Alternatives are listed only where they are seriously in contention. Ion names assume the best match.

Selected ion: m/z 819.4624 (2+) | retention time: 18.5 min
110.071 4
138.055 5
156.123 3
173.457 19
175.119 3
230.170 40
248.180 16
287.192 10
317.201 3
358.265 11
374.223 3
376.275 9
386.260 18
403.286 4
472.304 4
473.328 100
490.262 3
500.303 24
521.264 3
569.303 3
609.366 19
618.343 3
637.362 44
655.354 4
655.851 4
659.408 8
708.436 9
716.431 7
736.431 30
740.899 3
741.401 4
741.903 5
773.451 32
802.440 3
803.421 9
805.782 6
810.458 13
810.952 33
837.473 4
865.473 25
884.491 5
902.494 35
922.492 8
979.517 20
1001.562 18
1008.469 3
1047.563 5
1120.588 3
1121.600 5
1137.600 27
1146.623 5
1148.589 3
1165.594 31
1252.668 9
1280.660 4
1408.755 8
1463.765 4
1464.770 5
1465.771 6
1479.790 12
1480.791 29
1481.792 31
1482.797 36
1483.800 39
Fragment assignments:
m/z 110.07: H immonium
m/z 230.17: whole tag
m/z 287.19: b1
m/z 358.27: a2
m/z 376.28: y1
m/z 386.26: b2
m/z 472.30: a3
m/z 473.33: y2
m/z 490.26: b8^2
m/z 500.30: b3
m/z 609.37: a4
m/z 637.36: b4
m/z 659.41: y3
m/z 708.44: a5
m/z 716.43: y4
m/z 736.43: b5
m/z 773.45: y5
m/z 810.46: p-H2O^2
m/z 810.95: p-NH3^2
m/z 837.47: a6
m/z 865.47: b6
m/z 884.49: y6-H2O
m/z 902.49: y6
m/z 922.49: b7
m/z 979.52: b8
m/z 1001.56: y7
m/z 1121.60: y8-NH3
m/z 1137.60: a9
m/z 1165.59: b9
m/z 1252.67: y9
Shortlist:
#1 [TMT6plex]-GVNHVEGGWPK[TMT6plex] (secure)
PTMs: a TMT 6/10/11-plex tag on the N-terminus and a TMT 6/10/11-plex tag on K11
Error: +0.7 ppm
Share of listed intensity explained: 67%
Backbone bonds with an ion: 10 of 10
Source protein: Dynein axonemal intermediate chain 2 (DNAI2, Q9GZS0)
Species: Homo sapiens
Precursor neutral mass: 1636.910 Da

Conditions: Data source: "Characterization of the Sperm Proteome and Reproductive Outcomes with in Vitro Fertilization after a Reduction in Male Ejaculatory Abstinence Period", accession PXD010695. Taxonomy: Homo sapiens. The sample: material: sperm from semen; clinical group: normal. Proteins were cut into peptides with trypsin. Acquired on Orbitrap Fusion with HCD.